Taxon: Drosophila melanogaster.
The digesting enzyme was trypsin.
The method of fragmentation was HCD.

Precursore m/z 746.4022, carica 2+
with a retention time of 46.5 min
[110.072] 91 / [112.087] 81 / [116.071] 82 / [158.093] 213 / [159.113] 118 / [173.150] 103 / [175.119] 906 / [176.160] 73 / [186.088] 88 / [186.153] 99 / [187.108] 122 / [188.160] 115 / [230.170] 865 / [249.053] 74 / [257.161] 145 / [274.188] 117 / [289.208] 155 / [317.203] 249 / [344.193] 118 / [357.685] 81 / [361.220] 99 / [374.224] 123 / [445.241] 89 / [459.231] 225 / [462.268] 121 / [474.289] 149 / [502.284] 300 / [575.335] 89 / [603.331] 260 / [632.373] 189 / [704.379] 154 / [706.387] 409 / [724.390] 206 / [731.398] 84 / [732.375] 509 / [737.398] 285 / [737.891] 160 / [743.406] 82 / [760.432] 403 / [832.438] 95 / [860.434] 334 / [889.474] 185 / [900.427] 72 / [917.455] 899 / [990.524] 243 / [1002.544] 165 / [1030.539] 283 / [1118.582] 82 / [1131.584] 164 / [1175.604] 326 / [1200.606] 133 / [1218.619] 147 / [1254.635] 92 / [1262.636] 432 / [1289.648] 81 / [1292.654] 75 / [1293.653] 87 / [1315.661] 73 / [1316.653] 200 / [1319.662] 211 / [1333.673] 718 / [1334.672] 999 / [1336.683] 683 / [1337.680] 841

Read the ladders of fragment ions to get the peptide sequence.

A neutral mass of 1490.790 Da follows from the precursor at m/z 746.4022 with charge 2+.

y ions read from the C-terminal end; the starting point is water plus a proton (19.018):
y1 175.119: +156.101 = R
y2 274.188: +99.069 = V
y3 361.220: +87.032 = S
y4 462.268: +101.048 = T
y6 632.373: +170.105 = a gap (could be A + V, or G + L/I, in either order)
y7 760.432: +128.059 = Q
y8 889.474: +129.042 = E
y9 990.524: +101.050 = T
y10 1118.582: +128.058 = Q
y11 1175.604: +57.022 = G
What is left from the last y ion to MH+: 316.19 = S with the terminal +229.16

Stepping through the b ions from the N-terminus, beginning from a proton (1.007):
b1 317.203: +316.196 = S with the terminal +229.16
b2 374.224: +57.021 = G
b3 502.284: +128.060 = Q
b4 603.331: +101.047 = T
b5 732.375: +129.044 = E
b6 860.434: +128.059 = Q
b7 917.455: +57.021 = G
b8 1030.539: +113.084 = L/I
b9 1131.584: +101.045 = T
b10 1218.619: +87.035 = S
Last b ion to whole peptide (MH+, less water): 255.17 = a gap (could be R + V, in either order)

Peptide: (+229.16)-SGQTEQGITSVR | calculated mass: 1490.789 Da. The steps do not tell L from I, so the letters chosen there are not shown by the ladders.

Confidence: very strong
Peak assignments:
112.09 → imm. R-NH3
158.09 → y1-NH3
159.11 → int SV-CO
175.12 → y1
186.09 → int GQ
187.11 → int SV
230.17 → cleaved tag
257.16 → y2-NH3
274.19 → y2
289.21 → a1
317.20 → b1
344.19 → y3-NH3
361.22 → y3
374.22 → b2
445.24 → y8²⁺
462.27 → y4
474.29 → a3
502.28 → b3
575.34 → a4
603.33 → b4
632.37 → y6
704.38 → a5
732.38 → b5
737.40 → precursor-H2O²⁺
737.89 → precursor-NH3²⁺
743.41 → y7-NH3
760.43 → y7
832.44 → a6
860.43 → b6
889.47 → y8
900.43 → b7-NH3
917.46 → b7
990.52 → y9
1002.54 → a8
1030.54 → b8
1118.58 → y10
1131.58 → b9
1175.60 → y11
1200.61 → b10-H2O
1218.62 → b10